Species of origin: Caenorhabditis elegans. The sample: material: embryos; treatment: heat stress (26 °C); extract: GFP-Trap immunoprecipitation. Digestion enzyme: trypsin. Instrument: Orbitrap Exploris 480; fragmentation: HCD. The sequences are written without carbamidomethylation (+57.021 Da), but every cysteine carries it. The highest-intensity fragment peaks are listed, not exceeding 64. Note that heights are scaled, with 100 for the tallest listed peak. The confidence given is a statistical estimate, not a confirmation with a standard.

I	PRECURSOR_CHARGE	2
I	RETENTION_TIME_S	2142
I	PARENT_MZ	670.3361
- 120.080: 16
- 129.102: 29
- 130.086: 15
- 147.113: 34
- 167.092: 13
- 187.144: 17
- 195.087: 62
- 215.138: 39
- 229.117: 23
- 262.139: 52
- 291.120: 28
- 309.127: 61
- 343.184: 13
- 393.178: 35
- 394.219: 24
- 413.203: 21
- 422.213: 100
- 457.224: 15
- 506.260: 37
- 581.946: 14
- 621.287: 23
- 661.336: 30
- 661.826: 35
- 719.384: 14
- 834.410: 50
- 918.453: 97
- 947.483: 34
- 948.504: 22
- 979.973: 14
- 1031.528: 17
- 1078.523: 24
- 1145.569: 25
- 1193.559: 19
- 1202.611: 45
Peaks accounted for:
  129.10 y1-H2O
  130.09 y1-NH3
  147.11 y1
  167.09 a2
  195.09 b2
  229.12 internal DI
  262.14 y2
  291.12 b3-H2O
  309.13 b3
  393.18 y3
  394.22 a4
  413.20 internal PTVD
  422.21 b4
  506.26 y4
  621.29 y5
  661.34 precursor-H2O++
  661.83 precursor-NH3++
  719.38 b7
  834.41 b8
  918.45 y8
  947.48 b9
  1031.53 y9
  1078.52 b10
  1145.57 y10
  1193.56 b11
  1202.61 y11
Peptide: HGNLPTVDIMDK
Chance of being right: 0.99
Elemental formula: C57H94N16O19S
Bonds covered: 9 of 11
Protein match: RNA polymerase-associated protein RTF1 homolog (rtfo-1, G5EBY0)
Taxon: Caenorhabditis elegans
Residues whose order the peaks leave open: P5-V7